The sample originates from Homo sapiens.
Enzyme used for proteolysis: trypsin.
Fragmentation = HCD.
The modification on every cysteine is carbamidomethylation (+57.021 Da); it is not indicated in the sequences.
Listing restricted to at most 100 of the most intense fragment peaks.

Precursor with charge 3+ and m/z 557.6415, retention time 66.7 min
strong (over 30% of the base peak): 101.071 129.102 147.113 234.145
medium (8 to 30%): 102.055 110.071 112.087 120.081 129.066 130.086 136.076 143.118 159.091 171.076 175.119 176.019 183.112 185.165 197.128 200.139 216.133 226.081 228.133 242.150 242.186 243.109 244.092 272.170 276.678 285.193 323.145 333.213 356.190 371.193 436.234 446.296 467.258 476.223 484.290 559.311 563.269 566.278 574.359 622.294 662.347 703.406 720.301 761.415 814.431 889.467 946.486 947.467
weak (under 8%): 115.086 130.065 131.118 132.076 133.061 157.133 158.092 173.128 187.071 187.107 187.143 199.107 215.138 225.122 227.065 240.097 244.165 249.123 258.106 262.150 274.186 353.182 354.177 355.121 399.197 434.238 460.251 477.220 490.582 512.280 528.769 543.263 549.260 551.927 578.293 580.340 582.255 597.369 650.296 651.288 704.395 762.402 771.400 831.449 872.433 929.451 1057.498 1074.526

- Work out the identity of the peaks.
  129.102  y1-H2O
234.145  y2
147.113  y1
101.071  immonium Q
946.486  y8
130.086  y1-NH3
333.213  y3
703.406  y6
102.055  immonium E
574.359  y5
356.190  int NQI
814.431  y7-NH3
446.296  y4
484.290  b4
467.258  b4-NH3
242.186  b2
216.133  y2-H2O
371.193  int EQL
580.340  b5-NH3
528.769  y9-H2O++
215.138  y4-NH3++
1057.498  y9-NH3
353.182  int EQL-H2O
929.451  y8-NH3
597.369  b5
1074.526  y9
831.449  y7

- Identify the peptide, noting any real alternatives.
    LKNQIQDQEQLVSK	high

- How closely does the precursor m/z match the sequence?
  The error is +1.7 ppm, given a calculated m/z of 557.6406.

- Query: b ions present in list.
  b2, b4 and b5.

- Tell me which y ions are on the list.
  y1, y2, y3, y4, y5, y6, y7, y8 and y9.